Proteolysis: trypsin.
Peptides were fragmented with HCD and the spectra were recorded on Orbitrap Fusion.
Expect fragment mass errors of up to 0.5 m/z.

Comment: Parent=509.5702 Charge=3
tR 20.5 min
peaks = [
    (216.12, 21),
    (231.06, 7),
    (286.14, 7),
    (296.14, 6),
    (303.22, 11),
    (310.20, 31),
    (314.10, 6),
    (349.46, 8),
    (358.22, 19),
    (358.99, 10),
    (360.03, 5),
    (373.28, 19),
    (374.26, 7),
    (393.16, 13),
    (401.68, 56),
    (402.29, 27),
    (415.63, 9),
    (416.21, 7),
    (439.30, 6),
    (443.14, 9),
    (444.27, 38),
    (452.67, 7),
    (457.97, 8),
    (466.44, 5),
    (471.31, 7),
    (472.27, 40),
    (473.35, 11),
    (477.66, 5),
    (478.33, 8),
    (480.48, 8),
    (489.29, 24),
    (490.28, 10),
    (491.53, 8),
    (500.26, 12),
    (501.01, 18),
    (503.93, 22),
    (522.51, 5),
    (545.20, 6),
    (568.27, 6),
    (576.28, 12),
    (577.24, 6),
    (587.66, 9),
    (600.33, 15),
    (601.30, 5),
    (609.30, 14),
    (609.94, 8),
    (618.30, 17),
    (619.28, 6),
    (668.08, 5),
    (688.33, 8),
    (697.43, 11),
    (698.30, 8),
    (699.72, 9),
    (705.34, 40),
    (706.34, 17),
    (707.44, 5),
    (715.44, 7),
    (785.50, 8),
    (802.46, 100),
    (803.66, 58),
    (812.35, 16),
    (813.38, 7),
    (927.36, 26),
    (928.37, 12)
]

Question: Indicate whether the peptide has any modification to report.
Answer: No, nothing to report.

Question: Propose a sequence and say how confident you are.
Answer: RESVKDDEEEYK
Estimated probability: 0.99

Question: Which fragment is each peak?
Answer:
286.14 → b2+
310.20 → y2+
349.46 → y5++ or b6-H2O++
358.22 → b6++
373.28 → b3+
415.63 → b7++
439.30 → y3+
444.27 → a4+
472.27 → b4+
473.35 → b4+ iso1
480.48 → b8++
503.93 → precursor-H2O+++
568.27 → y4+
600.33 → b5+
601.30 → b5+ iso1
609.30 → b10++
697.43 → y5+ or b6-H2O+
715.44 → b6+
812.35 → y6+
927.36 → y7+
928.37 → y7+ iso1

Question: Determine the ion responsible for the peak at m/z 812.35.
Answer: The signal at m/z 812.35 corresponds to y6+, namely the last 6 residues (DEEEYK), charge 1+.

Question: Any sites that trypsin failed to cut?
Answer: 2, on the C-terminal side of R1 and K5.

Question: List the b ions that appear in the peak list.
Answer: b2, b3, b4, b5, b6, b7, b8 and b10.

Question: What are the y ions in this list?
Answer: y2, y3, y4, y6 and y7.